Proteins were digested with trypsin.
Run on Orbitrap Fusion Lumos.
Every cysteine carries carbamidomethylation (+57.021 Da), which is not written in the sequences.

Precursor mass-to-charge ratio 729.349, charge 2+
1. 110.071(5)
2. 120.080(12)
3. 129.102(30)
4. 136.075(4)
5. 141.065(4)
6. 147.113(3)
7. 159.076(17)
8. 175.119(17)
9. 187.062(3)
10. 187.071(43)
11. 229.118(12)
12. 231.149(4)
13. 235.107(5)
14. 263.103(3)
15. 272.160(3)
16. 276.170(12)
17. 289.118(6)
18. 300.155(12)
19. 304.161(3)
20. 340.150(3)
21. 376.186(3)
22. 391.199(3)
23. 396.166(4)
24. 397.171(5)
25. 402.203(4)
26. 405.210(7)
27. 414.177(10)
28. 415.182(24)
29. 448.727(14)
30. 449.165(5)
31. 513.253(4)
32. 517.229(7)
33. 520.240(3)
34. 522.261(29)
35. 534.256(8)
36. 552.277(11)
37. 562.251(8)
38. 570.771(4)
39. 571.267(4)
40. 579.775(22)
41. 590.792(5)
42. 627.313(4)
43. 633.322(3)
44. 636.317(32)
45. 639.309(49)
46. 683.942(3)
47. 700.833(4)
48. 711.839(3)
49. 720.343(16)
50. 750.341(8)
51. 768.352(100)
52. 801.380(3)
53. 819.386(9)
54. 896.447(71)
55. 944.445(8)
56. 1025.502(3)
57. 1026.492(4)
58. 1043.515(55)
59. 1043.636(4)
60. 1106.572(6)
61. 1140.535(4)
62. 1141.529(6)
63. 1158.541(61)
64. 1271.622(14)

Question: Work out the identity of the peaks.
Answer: 175.119 is y1; 304.161 is y2; 405.210 is y3; 552.277 is y4; 639.309 is y5; 768.352 is y6; 896.447 is y7; 448.727 is y7²⁺; 1043.515 is y8; 522.261 is y8²⁺; 1158.541 is y9; 579.775 is y9²⁺; 1271.622 is y10; 636.317 is y10²⁺; 700.833 is y11²⁺; 187.071 is b2; 300.155 is b3; 415.182 is b4; 562.251 is b5; 819.386 is b7; 750.341 is y6-H2O; 1025.502 is y8-H2O; 1026.492 is y8-NH3; 513.253 is y8-H2O²⁺; 1140.535 is y9-H2O; 570.771 is y9-H2O²⁺; 571.267 is y9-NH3²⁺; 627.313 is y10-H2O²⁺; 397.171 is b4-H2O; 801.380 is b7-H2O; 159.076 is a2; 272.160 is a3; 534.256 is a5; 720.343 is p-H2O²⁺; 229.118 is internal ID; 235.107 is internal SF; 263.103 is internal DF; 276.170 is internal FK; 376.186 is internal IDF; 391.199 is internal DFK; 520.240 is internal DFKE; 120.080 is imm(F)

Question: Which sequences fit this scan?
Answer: GEIDFKESFTER, probability 99%